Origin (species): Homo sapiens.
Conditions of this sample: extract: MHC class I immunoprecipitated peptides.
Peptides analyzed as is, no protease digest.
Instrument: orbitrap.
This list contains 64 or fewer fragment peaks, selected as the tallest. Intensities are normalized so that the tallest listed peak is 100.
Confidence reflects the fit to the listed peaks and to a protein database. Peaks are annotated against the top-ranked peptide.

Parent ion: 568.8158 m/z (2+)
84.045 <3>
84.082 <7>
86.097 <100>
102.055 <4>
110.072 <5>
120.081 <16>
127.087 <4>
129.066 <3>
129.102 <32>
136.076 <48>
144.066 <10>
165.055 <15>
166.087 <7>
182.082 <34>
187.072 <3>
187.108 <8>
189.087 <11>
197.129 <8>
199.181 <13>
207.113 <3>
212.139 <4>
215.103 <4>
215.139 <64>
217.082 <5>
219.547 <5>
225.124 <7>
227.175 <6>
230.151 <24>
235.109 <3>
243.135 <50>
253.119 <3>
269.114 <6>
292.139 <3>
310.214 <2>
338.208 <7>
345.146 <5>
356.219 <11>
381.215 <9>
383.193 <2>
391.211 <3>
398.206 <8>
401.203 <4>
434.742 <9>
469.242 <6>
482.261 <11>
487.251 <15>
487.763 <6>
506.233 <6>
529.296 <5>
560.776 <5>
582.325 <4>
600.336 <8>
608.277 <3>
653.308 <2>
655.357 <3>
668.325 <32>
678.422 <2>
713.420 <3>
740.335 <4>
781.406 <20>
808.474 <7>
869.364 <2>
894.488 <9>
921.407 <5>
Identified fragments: 84.045: E-18 immonium; 84.082: K-17 immonium; 86.097: L/I immonium; 102.055: a1; 136.076: Y immonium; 182.082: y1; 187.072: internal GE; 199.181: internal II-28; 212.139: internal TK-18; 215.139: a2; 225.124: b2-18; 227.175: internal II; 230.151: internal TK; 235.109: y2-18; 243.135: b2; 253.119: y2; 338.208: b3-18; 356.219: b3; 381.215: y3; 391.211: y7(2+); 401.203: internal LGET; 482.261: y4; 668.325: y6; 781.406: y7; 894.488: y8
Suggested sequence: EIILGETKAY, 0.99
Modified residues: none; Molecular formula: C52H85N11O17; Monoisotopic mass: 1135.6125 Da; Precursor mass error: +4.0 ppm; Explained intensity: 65%; Cleavages seen: 7 of 9; Order taken from the database: E1-I2, G5-E6